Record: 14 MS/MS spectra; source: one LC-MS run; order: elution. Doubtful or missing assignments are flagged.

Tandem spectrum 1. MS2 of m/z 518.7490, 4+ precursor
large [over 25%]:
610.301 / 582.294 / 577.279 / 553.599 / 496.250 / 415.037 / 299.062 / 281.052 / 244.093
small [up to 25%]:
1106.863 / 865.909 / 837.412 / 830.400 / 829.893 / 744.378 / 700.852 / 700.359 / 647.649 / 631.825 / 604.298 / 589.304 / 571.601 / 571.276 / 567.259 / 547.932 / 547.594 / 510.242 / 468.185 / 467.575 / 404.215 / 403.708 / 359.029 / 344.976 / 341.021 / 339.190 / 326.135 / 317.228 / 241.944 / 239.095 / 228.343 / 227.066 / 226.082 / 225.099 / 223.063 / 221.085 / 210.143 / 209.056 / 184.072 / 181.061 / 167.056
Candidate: DQVAGDSHVKGGDEATSSRR, 0.90
Fragment ions: 225.099 [internal SH], 226.082 [b2-H2O], 227.066 [b2-NH3], 244.093 [b2], 326.135 [b3-NH3], 339.190 [y6++], 403.708 [y7++], 496.250 [y14+++], 553.599 [y16+++], 577.279 [y17+++], 582.294 [y11++], 589.304 [y5-NH3], 610.301 [y18+++], 631.825 [y12++], 700.359 [y13++], 829.893 [y16++], 830.400 [y16++ iso1]

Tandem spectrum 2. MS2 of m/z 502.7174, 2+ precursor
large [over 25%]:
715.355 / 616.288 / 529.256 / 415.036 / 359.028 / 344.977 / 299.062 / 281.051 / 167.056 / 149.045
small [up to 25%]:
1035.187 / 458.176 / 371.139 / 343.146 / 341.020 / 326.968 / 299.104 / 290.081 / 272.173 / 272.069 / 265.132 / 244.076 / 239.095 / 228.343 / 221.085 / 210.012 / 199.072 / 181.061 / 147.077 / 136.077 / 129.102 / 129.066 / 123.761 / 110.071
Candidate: EC(cam)VSPC(cam)PR, 0.98
Fragment ions: 265.132 [y4++], 272.069 [b2-H2O], 272.173 [y2], 290.081 [b2], 371.139 [b3-H2O], 529.256 [y4], 616.288 [y5], 715.355 [y6]

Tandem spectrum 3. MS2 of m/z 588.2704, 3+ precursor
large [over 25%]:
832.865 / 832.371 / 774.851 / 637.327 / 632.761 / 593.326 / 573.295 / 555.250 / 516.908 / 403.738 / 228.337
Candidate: VDC(cam)DQHSDIAQRYR, 0.90
Fragment ions: 403.738 [y6++], 516.908 [y12+++], 555.250 [y13+++], 573.295 [y9++], 637.327 [y10++], 774.851 [y12++], 832.371 [y13++]

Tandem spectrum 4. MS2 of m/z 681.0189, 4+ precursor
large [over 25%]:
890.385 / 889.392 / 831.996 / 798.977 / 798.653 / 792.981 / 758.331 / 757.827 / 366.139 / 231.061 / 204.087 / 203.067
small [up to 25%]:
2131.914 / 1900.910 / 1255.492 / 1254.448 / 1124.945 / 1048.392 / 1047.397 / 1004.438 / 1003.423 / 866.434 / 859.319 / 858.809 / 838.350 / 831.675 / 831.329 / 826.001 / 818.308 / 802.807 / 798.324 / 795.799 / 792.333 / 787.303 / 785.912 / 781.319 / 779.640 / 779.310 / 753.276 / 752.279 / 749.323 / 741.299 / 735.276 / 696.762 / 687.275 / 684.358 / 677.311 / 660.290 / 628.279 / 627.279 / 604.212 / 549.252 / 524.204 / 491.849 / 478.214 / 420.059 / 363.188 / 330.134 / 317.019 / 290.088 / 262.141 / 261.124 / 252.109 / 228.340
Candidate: DDVGDRC(cam)DNC(cam)PYNHNPDQADTDK, 0.99
Fragment ions: 203.067 [a2], 231.061 [b2], 262.141 [y2], 330.134 [b3], 363.188 [y3], 478.214 [y4], 549.252 [y5], 604.212 [b10++], 660.290 [y6-NH3], 677.311 [y6], 749.323 [y13-NH3++], 757.827 [y13++], 758.331 [y13++ iso1], 792.333 [y7], 818.308 [b7], 889.392 [y8], 1003.423 [y9], 1047.397 [b9]

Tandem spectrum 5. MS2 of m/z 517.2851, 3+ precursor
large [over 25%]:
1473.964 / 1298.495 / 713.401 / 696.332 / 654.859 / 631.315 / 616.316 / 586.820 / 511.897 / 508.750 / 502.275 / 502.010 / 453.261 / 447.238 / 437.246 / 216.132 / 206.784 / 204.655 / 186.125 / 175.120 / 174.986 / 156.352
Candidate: no confident match

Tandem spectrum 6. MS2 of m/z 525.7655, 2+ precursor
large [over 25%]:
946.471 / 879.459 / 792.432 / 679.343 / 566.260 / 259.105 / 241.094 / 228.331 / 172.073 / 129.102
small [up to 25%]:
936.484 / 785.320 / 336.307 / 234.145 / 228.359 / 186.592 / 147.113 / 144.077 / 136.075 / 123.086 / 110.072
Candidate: NGSLIC(cam)TASK, 0.99
Fragment ions: 129.102 [y1-H2O], 144.077 [a2], 147.113 [y1], 172.073 [b2], 234.145 [y2], 241.094 [b3-H2O], 259.105 [b3], 566.260 [y5], 679.343 [y6], 792.432 [y7], 879.459 [y8], 936.484 [y9]

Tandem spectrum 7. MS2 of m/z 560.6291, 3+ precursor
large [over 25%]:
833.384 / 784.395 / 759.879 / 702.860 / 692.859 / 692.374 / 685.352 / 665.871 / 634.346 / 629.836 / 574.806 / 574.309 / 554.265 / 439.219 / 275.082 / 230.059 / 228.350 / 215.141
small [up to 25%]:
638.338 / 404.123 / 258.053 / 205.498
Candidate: no confident match

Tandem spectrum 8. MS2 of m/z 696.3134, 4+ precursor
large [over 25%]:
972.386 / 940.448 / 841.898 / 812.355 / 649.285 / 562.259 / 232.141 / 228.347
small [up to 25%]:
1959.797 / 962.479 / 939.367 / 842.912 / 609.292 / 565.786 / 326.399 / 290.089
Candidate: AHKGPVLC(cam)VVM(ox)SSNGEQC(cam)YSGGTDGR, 0.60
Fragment ions: 232.141 [y2], 562.259 [y6], 649.285 [y7], 812.355 [y8], 841.898 [b16++], 972.386 [y9]

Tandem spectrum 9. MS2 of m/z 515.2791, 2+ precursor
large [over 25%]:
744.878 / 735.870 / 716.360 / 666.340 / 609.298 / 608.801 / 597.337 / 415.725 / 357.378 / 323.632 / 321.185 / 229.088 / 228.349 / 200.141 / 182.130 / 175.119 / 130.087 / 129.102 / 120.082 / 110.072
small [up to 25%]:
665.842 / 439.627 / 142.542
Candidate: unassigned

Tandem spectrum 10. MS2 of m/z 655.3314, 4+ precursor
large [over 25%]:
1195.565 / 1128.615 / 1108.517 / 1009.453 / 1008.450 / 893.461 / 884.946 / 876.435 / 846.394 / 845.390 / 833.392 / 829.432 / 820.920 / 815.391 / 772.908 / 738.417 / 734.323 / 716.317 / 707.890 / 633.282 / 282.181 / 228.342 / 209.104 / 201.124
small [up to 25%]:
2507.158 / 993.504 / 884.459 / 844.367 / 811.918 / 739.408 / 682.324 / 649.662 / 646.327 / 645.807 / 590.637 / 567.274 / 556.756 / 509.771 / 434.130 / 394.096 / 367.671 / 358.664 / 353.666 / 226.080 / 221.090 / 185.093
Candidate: AHYGGFTVQNEASKYQVSVNKYK, 0.90
Fragment ions: 201.124 [internal TV], 209.104 [b2], 358.664 [b7-H2O++], 367.671 [b7++], 633.282 [b6], 707.890 [y12++], 716.317 [b7-H2O], 734.323 [b7], 738.417 [y6], 815.391 [b8-H2O], 820.920 [y14-NH3++], 829.432 [y14++], 833.392 [b8], 884.459 [y15-H2O++], 884.946 [y15-NH3++], 893.461 [y15++], 993.504 [y17++], 1128.615 [y9]

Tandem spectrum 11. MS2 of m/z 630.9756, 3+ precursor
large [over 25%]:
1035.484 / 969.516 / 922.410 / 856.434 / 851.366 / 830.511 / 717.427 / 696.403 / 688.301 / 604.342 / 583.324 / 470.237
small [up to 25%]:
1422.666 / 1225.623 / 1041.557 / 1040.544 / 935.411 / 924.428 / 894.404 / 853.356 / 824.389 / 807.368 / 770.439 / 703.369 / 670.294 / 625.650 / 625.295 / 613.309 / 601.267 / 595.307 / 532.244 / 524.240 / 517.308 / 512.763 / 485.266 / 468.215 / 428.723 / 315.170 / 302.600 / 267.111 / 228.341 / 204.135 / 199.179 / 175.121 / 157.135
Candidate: ARDNSGSYALC(cam)LLHEGK, 0.99
Fragment ions: 204.135 [y2], 267.111 [internal HE], 315.170 [y3-H2O], 428.723 [y7++], 470.237 [y4], 485.266 [y8++], 583.324 [y5], 601.267 [b6], 625.295 [precursor-NH3+++], 670.294 [b7-H2O], 688.301 [b7], 696.403 [y6], 851.366 [b8], 856.434 [y7], 894.404 [a9], 922.410 [b9], 969.516 [y8], 1035.484 [b10], 1040.544 [y9]

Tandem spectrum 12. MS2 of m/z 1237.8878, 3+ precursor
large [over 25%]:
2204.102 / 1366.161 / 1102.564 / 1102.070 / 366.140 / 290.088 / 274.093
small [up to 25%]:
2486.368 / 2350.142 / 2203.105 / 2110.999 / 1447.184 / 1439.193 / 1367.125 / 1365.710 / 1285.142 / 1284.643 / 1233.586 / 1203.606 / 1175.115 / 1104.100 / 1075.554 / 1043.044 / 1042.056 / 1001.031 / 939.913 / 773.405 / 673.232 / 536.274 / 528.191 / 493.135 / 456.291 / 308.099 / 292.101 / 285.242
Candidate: not identified

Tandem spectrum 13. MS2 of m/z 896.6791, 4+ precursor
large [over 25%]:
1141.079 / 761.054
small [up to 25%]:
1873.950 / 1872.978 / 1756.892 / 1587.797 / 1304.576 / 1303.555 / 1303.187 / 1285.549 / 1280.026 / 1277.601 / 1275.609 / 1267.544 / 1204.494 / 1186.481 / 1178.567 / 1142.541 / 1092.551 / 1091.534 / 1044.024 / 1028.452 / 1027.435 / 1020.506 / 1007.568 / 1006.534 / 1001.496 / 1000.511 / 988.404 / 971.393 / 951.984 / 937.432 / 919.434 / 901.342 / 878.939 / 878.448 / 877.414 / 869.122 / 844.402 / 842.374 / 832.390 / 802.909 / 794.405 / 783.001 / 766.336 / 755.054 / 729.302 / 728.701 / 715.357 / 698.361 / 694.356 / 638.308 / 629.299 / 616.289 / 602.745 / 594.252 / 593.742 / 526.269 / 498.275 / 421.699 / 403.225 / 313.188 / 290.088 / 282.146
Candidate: EDQSEDKSSPTVPPSPFPAPSKPSATSATQELDR, 0.90
Fragment ions: 282.146 [internal PPS], 313.188 [internal PSK], 403.225 [y3], 526.269 [internal PPSPF], 593.742 [b11-H2O++], 602.745 [b11++], 629.299 [y12-H2O++], 638.308 [y12++], 728.701 [y21+++], 761.054 [y22+++], 794.405 [y15++], 878.448 [y17++], 901.342 [b8-H2O], 919.434 [y8], 951.984 [y18++], 1000.511 [y19++], 1020.506 [y9], 1044.024 [y20++], 1091.534 [y10], 1092.551 [y21++], 1141.079 [y22++], 1178.567 [y11], 1186.481 [b11-H2O], 1204.494 [b11], 1275.609 [y12], 1285.549 [b12-H2O], 1303.555 [b12], 1587.797 [y15]

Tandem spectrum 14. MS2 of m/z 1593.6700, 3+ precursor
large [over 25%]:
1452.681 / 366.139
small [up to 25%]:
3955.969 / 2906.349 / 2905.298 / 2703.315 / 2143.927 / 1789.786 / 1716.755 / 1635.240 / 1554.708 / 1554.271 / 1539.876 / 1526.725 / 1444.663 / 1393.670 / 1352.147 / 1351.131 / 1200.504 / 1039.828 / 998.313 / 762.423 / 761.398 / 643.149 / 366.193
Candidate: no peptide assigned

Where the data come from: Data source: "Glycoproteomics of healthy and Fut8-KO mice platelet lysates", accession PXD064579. Species sampled: Mus musculus. Platelet lysate proteins reduced, alkylated, trypsin digested, desalted on R3-C18 SPE, glycopeptides enriched by ZIC-HILIC-C8 SPE; nanoLC C18 75 min gradient, Orbitrap Exploris 480 positive mode DDA top10 HCD. Conditions of this sample: material: platelet lysate; extract: HILIC glycopeptide enrichment of tryptic peptides. The peptides result from digestion with trypsin. Recorded with HCD fragmentation (instrument: Orbitrap Exploris 480).